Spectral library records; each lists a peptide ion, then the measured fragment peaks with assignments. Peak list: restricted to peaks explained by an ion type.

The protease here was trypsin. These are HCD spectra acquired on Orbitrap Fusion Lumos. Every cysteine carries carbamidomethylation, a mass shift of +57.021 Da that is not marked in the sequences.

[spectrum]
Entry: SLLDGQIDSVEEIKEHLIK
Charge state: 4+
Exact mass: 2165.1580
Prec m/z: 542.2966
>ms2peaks
129.103; 6% = y_1-H2O
130.087; 4% = y_1-NH3
147.113; 9% = y_1
159.113; 5% = internal SV-CO
173.056; 3% = internal DG
173.129; 100% = a_2
175.072; 2% = internal DS-CO
183.114; 6% = b_2-H2O
186.088; 6% = internal GQ
187.108; 2% = internal SV
201.124; 41% = b_2
203.067; 2% = internal DS
229.119; 19% = internal LD
259.094; 2% = internal EE
260.198; 9% = y_2
286.141; 3% = internal LDG
298.141; 2% = internal IDS-H2O
301.116; 7% = internal DGQ
314.209; 8% = b_3
316.152; 2% = internal IDS
373.283; 3% = y_3
411.226; 2% = b_4-H2O
414.200; 9% = internal LDGQ
429.236; 8% = b_4
431.179; 2% = internal DSVE
440.787; 2% = y_7++
468.248; 2% = b_5-H2O
486.259; 3% = b_5
496.303; 2% = y_8-H2O++
505.306; 2% = y_8++
508.289; 2% = internal IKEH
510.342; 5% = y_4
560.824; 6% = y_9-H2O++
569.829; 14% = y_9++
586.323; 2% = a_6
596.306; 6% = b_6-H2O
614.317; 14% = b_6
619.364; 12% = y_10++
621.374; 3% = y_5-H2O
639.385; 6% = y_5
653.875; 2% = y_11-H2O++
662.880; 34% = y_11++
711.388; 10% = y_12-H2O++
720.393; 76% = y_12++
727.403; 2% = b_7
767.480; 9% = y_6
767.930; 4% = y_13-H2O++
776.936; 31% = y_13++
832.452; 5% = y_14-NH3++
860.470; 2% = y_15-H2O++
860.965; 5% = y_15-NH3++
861.464; 6% = y_15-NH3++ 13C
869.475; 14% = y_15++
880.564; 6% = y_7
917.984; 2% = y_16-H2O++
918.479; 6% = y_16-NH3++
926.989; 11% = y_16++
1009.607; 6% = y_8
1138.650; 9% = y_9
Estimated confidence: confident

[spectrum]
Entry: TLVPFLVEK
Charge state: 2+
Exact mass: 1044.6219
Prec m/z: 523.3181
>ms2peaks
84.045; 5% = imm(E-H2O)
84.081; 5% = imm(K-NH3)
86.097; 41% = imm(L/I)
102.055; 3% = imm(E)
120.081; 19% = imm(F)
129.103; 9% = y_1-H2O
130.087; 3% = y_1-NH3
147.113; 6% = y_1
185.165; 4% = internal LV-CO
187.145; 100% = a_2
197.129; 4% = b_2-H2O
201.124; 7% = internal VE-CO
213.161; 3% = internal LV
215.140; 81% = b_2
217.135; 3% = internal PF-CO
229.119; 1% = internal VE
233.166; 4% = internal FL-CO
245.130; 5% = internal PF
258.146; 2% = y_2-H2O
261.161; 2% = internal FL
276.157; 3% = y_2
314.209; 8% = b_3
344.198; 3% = internal VPF
358.214; 11% = internal PFL
366.720; 17% = y_6++
375.225; 7% = y_3
416.255; 3% = y_7++
457.283; 9% = internal LVPF
488.310; 5% = y_4
586.325; 5% = internal PFLVE
635.378; 4% = y_5
732.431; 66% = y_6
831.499; 20% = y_7
Estimated confidence: confident